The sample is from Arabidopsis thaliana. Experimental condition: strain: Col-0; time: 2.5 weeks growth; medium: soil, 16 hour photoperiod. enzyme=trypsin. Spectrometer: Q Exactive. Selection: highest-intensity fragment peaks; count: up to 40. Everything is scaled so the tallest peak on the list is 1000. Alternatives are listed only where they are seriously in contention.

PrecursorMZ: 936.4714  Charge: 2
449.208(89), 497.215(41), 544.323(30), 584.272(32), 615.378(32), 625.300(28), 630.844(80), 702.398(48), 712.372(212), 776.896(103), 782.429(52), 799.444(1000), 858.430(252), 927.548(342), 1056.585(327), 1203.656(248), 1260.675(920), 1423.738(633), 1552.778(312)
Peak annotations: 544.323 -> y4, 702.398 -> y6 +SA, 799.444 -> y7 +P, 927.548 -> y8 +K, 1056.585 -> y9 +E, 1203.656 -> y10 +F, 1260.675 -> y11 +G, 630.844 -> y11 2+, 1423.738 -> y12 +Y, 712.372 -> y12 2+, 1552.778 -> y13 +E, 776.896 -> y13 2+, 858.430 -> y14 2+ +Y, 449.208 -> b4, 782.429 -> y7-NH3
Sequences that fit:
1) GVYEYGFEKPSAIQQR - 99%
PTMs: none
Chemical formula: C85H126N22O26
Theoretical neutral mass: 1870.9214 Da
Precursor error: +3.7 ppm
Cleavages seen: 10 of 15
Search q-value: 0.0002
Neutral mass: 1870.928 Da
Order taken from the database: G1-V2, S11-A12, I13-R16